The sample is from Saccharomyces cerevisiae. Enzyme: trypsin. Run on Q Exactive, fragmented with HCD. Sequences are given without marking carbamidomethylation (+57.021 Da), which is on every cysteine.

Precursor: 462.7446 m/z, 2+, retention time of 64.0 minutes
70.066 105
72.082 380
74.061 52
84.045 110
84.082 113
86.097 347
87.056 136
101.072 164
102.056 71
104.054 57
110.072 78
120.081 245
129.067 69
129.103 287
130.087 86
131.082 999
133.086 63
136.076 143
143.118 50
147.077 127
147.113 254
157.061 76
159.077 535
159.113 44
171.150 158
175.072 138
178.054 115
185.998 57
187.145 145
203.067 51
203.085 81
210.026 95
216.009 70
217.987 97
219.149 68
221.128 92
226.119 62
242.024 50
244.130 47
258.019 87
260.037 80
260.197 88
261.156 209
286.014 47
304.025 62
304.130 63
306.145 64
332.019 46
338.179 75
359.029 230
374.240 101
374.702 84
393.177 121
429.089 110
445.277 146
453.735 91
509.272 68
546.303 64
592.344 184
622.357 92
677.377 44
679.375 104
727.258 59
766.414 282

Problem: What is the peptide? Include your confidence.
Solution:
  SASSFAINK 99%

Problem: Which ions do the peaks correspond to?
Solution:
a2: 131.082
b2: 159.077
immonium L/I: 86.097
y1-H2O: 129.103
y7: 766.414
y1: 147.113
immonium F: 120.081
y2: 261.156
y5: 592.344
y4: 445.277
SS internal: 175.072
immonium N: 87.056
SS-CO internal: 147.077
ASSF internal: 393.177
immonium K-NH3: 84.082
y6: 679.375
y3: 374.240
precursor-H2O++: 453.735
y1-NH3: 130.087
y7-H2O++: 374.702
SS-H2O internal: 157.061
SFA internal: 306.145
y2-NH3: 244.130

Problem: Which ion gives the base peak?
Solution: At m/z 131.082: a2, corresponding to the first 2 residues (SA), charge 1+, minus CO.

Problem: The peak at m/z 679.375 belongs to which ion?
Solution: Peak m/z 679.375 -> y6: the last 6 residues (SFAINK), charge 1+.

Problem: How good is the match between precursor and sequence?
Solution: Referenced to the computed m/z of 462.7429, the error is +3.7 ppm.